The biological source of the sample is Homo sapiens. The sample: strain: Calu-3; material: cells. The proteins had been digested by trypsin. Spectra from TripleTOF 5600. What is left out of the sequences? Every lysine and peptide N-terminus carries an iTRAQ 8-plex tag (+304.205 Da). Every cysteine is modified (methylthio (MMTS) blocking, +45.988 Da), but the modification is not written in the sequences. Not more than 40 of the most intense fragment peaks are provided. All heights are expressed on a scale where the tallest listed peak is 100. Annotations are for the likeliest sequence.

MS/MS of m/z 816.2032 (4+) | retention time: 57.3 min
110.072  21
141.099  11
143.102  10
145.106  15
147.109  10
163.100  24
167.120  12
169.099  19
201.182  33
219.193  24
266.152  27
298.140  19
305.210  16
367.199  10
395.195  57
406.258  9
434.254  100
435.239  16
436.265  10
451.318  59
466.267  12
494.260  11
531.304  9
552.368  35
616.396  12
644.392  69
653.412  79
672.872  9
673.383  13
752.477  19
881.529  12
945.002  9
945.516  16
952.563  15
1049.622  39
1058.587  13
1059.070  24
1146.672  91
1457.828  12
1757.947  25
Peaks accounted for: {"y1": 451.32, "y2": 552.37, "y3": 653.41, "y4": 752.48, "y5": 881.53, "y6": 952.56, "y7": 1049.62, "y8": 1146.67, "b1": 434.25, "b2": 531.30, "b3": 644.39, "b9²⁺": 672.87, "b10": 1457.83, "b12": 1757.95, "b13²⁺": 945.00, "b15²⁺": 1058.59, "a1": 406.26, "a3": 616.40, "internal-PPA": 266.15, "internal-PAE": 298.14, "internal-PPAE": 395.20, "internal-PPAEV": 494.26, "Imm-H": 110.07, "tag ion": 305.21}
Likeliest peptide: EPLPPIQQHIWNMLNPPAEVTTK
Confidence: 99%
Modifications: only the fixed ones | Molecular formula: C135[13C]14H237N37[15N]2O40S | Cleavages seen: 15 of 22 | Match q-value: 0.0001 | Protein: X-ray repair cross-complementing protein 5 (XRCC5, P13010) | Position in protein: 503-525 | Observed mass: 3260.784 Da | Stretches of unproven order: P4-H9, W11-N12, L14-N15